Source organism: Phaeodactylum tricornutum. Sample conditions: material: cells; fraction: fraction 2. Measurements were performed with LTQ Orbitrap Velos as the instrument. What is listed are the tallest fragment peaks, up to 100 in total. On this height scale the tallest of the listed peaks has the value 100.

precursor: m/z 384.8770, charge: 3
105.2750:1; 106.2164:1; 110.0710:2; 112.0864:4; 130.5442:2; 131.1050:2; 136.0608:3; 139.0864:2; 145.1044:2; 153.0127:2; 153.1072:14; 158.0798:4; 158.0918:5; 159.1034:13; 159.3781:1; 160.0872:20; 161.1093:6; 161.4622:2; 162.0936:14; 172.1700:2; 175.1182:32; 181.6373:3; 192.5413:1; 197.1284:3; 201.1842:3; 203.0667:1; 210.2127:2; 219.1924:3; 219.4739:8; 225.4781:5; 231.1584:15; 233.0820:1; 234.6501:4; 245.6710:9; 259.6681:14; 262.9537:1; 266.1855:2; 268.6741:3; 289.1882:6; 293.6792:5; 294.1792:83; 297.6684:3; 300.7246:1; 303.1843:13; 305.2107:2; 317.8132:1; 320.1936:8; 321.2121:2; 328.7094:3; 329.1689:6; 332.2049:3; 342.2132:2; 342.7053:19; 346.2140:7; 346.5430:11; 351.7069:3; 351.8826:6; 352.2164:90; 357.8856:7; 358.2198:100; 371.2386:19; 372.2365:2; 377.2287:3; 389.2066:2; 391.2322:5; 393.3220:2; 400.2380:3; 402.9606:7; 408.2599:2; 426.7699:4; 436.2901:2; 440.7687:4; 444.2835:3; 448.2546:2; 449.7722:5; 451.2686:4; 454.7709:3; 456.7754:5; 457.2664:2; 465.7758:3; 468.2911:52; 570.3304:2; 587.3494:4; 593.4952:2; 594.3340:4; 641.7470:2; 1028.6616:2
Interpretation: (+304.21)-RGS(+79.97)PPVR
Confidence in the match: 99%
PTMs: an iTRAQ 8-plex tag on the N-terminus and phosphorylation on S3
Formula: C39[13C]7H82N16[15N]O15P
Calculated monoisotopic mass: 1151.6119 Da
Intensity explained: 50%
Bonds covered: 5 of 6
Observed mass: 1151.609 Da
Residues whose order the peaks leave open: P5-V6
Fragment assignments: y1 at 175.1182 | y3 at 371.2386 | y4 at 468.2911 | y4 2+ at 234.6501 | b1 2+ at 231.1584 | b2 2+ at 259.6681 | y1-NH3 at 158.0918 | y4-NH3 at 451.2686 | y6-H3PO4 at 594.3340 | y6-H3PO4 2+ at 297.6684 | b3-H3PO4 at 587.3494 | b3-H3PO4 2+ at 294.1792 | b4-H3PO4 2+ at 342.7053 | b5-H3PO4 2+ at 391.2322 | b6-H3PO4 2+ at 440.7687 | p-H3PO4 3+ at 352.2164 | int(PV) at 197.1284 | Imm-R-NH3 at 112.0864 | tag ion at 305.2107 | y3 isotope at 372.2365